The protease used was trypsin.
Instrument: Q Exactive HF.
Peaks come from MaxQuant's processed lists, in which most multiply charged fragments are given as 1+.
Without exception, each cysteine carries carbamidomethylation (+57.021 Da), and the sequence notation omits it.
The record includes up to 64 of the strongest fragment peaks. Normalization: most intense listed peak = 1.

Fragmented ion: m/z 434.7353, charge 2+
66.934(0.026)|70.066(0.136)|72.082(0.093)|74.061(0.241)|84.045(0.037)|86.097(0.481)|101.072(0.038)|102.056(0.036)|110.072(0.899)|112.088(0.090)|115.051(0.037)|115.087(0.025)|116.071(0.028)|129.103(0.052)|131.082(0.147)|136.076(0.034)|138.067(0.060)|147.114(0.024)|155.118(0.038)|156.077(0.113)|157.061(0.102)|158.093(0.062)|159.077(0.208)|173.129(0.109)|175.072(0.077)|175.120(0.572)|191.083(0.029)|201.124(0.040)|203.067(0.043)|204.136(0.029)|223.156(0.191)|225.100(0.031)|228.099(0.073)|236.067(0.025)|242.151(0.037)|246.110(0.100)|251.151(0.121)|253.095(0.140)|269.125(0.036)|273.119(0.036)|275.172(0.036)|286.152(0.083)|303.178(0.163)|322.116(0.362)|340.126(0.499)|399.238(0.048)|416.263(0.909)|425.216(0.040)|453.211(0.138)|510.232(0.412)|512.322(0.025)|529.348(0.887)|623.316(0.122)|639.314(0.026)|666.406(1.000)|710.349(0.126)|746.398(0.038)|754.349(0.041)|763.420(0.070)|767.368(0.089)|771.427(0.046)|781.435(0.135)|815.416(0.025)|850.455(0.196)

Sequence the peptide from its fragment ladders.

Precursor neutral mass is 867.456 Da (m/z 434.7353, charge state 2+).

y ions, from the C-terminus, starting at water plus a proton (19.018):
y1 175.120: +156.102 = R
y2 303.178: +128.058 = Q
y3 416.263: +113.085 = L/I
y4 529.348: +113.085 = L/I
y5 666.406: +137.058 = H
y6 781.435: +115.029 = D
End of the y ladder to MH+: 87.03 = S

Reading from the N-terminal end, the b series starts at a proton (1.007):
b2 203.067: +202.060 = tentatively A + M, or D + S, order unknown
b3 340.126: +137.059 = H
b4 453.211: +113.085 = L/I
Remaining mass between the last b ion and MH+ - H2O: 397.24 = an unresolved gap

The peptide SDHILQR is the match, with a theoretical mass of 867.456 Da. Note that the steps do not separate L from I.

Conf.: near certain, 99%
Fragment matches:
84.045: imm. Q-NH3
86.097: imm. L/I
101.072: imm. Q
110.072: imm. H
112.088: imm. R-NH3
158.093: y1-NH3
175.072: a2
175.120: y1
203.067: b2
223.156: internal-HI-CO
225.100: internal-DH-CO
242.151: internal-LQ
251.151: internal-HI
253.095: internal-DH
286.152: y2-NH3
303.178: y2
322.116: b3-H2O
340.126: b3
399.238: y3-NH3
416.263: y3
425.216: a4
453.211: b4
512.322: y4-NH3
529.348: y4
666.406: y5
763.420: y6-H2O
781.435: y6